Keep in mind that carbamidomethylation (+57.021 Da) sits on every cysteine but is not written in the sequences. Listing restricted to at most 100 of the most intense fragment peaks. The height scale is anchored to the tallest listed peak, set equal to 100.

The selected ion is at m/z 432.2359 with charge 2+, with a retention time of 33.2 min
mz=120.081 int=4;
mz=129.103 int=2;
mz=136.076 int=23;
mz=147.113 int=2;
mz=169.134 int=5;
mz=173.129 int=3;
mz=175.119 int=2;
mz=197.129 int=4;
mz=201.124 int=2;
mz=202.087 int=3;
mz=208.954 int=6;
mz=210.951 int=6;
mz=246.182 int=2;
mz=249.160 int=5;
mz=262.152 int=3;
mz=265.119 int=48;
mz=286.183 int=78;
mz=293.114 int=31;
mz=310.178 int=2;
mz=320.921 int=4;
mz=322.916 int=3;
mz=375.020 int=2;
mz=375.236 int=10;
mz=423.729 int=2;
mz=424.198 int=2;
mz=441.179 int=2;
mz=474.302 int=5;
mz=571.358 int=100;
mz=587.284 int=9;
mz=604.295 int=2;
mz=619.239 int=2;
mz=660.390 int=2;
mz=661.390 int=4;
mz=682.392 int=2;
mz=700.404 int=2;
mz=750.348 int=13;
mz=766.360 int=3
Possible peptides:
* YEPVISR | 99%
Chemical formula: C39H62N10O12 | Calculated monoisotopic mass: 862.4549 Da | Precursor error: +2.8 ppm | Protein match: Ran-binding protein 17 (RANBP17, Q9H2T7) | Protein positions: 605-611
Peak identities: 175.119 [y1], 262.152 [y2], 375.236 [y3], 474.302 [y4], 571.358 [y5], 286.183 [y5 2+], 700.404 [y6], 293.114 [b2], 682.392 [y6-H2O], 265.119 [a2], 169.134 [int PV-CO], 173.129 [int IS-CO], 197.129 [int PV], 201.124 [int IS], 136.076 [immonium Y]

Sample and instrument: Material from Homo sapiens was analysed. The digesting enzyme was trypsin. Ions fragmented via HCD.